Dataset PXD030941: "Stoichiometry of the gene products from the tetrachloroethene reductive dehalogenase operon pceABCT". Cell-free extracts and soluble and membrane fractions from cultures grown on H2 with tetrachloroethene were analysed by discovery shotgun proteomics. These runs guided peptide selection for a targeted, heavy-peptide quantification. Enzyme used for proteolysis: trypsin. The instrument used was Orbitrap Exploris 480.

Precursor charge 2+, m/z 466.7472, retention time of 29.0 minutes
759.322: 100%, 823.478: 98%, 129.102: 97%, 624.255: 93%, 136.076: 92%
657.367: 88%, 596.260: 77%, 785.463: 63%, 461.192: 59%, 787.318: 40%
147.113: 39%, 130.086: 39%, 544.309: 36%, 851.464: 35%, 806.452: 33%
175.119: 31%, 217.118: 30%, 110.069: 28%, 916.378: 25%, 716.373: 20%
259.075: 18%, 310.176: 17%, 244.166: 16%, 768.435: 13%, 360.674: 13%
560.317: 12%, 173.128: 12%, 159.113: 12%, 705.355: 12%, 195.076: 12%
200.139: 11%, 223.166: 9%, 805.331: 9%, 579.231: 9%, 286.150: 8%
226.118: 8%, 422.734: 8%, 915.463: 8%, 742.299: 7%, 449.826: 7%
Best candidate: no confident match
Neutral mass: 931.480 Da